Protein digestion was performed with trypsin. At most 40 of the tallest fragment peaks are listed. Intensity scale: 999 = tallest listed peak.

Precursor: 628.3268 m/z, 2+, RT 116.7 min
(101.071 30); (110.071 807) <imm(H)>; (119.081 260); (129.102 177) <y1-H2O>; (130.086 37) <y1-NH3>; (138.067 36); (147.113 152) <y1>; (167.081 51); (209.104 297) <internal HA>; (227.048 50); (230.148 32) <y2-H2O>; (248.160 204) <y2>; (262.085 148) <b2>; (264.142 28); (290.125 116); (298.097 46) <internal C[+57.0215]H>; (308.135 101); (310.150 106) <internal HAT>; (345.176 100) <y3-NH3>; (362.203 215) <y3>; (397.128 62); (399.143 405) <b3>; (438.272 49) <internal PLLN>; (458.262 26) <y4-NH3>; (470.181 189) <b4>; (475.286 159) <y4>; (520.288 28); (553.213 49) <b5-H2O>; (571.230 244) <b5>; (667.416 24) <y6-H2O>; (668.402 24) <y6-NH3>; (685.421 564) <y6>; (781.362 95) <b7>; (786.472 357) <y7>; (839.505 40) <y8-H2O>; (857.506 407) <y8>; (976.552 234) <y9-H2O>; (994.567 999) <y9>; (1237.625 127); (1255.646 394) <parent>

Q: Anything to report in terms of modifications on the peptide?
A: Yes, the peptide is modified: carbamidomethylation on C2.

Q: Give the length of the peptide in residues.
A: Number of residues: 11.

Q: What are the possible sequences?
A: TC[+57.0215]HATPLLNTK [very high, 99%]

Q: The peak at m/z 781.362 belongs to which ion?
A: For m/z 781.362, the assignment is b7: the first 7 residues (TCHATPL), charge 1+.